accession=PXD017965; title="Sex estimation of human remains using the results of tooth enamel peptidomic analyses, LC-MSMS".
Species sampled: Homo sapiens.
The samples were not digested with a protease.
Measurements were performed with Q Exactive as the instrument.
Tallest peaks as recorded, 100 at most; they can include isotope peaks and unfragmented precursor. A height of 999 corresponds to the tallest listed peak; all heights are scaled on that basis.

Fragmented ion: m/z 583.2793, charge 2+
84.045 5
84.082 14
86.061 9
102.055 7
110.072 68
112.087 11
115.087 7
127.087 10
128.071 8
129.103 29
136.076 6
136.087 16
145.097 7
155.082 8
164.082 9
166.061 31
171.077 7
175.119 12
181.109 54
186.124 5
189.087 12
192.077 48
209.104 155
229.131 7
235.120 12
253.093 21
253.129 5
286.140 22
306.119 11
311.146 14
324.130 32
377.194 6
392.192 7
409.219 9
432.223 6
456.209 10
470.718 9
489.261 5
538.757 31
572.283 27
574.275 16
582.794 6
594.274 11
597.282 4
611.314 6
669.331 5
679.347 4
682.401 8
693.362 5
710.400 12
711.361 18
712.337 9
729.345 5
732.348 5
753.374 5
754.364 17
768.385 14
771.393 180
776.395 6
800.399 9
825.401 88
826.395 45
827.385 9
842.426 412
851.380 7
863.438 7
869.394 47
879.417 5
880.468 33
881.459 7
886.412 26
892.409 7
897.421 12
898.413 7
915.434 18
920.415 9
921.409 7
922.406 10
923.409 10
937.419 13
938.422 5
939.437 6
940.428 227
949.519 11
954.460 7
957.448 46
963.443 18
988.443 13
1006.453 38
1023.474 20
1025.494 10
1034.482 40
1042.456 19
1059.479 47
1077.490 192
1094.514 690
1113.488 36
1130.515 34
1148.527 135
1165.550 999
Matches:
#1 AHDGGRYYRA - 99%
Molecular formula: C50H72N18O15; Mass error: +1.4 ppm; Explained intensity: 72%; Source protein: Collagen alpha-1(I) chain (COL1A1, P02452); Neutral mass: 1164.544 Da
Peak annotations:
| m/z | ion |
|---|---|
| 409.22 | y3 |
| 572.28 | y4 |
| 842.43 | y7 |
| 957.45 | y8 |
| 1094.51 | y9 |
| 209.10 | b2 |
| 324.13 | b3 |
| 594.27 | b6 |
| 538.76 | b9^2 |
| 229.13 | y2-NH3 |
| 392.19 | y3-NH3 |
| 711.36 | y5-NH3 |
| 768.39 | y6-NH3 |
| 825.40 | y7-NH3 |
| 939.44 | y8-H2O |
| 940.43 | y8-NH3 |
| 470.72 | y8-NH3^2 |
| 1077.49 | y9-NH3 |
| 306.12 | b3-H2O |
| 1059.48 | b9-NH3 |
| 181.11 | a2 |
| 574.28 | prec-H2O^2 |
| 1165.55 | prec |
| 253.09 | internal-HD |
| 377.19 | internal-GRY |
| 110.07 | immonium H |
| 112.09 | immonium R-NH3 |
| 136.08 | immonium Y |